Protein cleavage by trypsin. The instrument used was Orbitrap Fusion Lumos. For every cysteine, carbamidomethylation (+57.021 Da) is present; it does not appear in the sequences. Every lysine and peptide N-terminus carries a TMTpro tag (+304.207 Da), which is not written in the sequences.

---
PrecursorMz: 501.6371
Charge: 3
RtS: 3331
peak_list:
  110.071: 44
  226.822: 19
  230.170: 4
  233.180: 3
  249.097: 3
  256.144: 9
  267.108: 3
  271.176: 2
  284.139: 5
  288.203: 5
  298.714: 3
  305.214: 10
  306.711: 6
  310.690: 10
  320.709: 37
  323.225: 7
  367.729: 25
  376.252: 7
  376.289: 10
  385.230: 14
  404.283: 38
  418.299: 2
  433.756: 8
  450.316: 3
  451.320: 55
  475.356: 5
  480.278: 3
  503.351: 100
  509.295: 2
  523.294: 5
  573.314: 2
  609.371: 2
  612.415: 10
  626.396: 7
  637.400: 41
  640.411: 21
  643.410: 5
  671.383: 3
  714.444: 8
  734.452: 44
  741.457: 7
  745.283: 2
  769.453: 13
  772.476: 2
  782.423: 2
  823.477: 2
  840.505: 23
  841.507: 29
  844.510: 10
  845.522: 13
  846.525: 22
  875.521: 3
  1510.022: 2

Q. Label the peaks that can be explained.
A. 110.071 [immonium H], 249.097 [internal HE-H2O], 256.144 [internal PW-CO], 267.108 [internal HE], 284.139 [internal PW], 305.214 [cleaved tag], 310.690 [y2-NH3++], 320.709 [b3++], 367.729 [y3++], 376.289 [a1], 385.230 [b4++], 404.283 [b1], 433.756 [b5++], 451.320 [y1], 475.356 [a2], 503.351 [b2], 612.415 [a3], 637.400 [y2], 640.411 [b3], 734.452 [y3], 741.457 [a4], 769.453 [b4]

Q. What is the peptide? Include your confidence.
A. VVHEPWK (99%)

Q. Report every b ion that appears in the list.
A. b1, b2, b3, b4 and b5.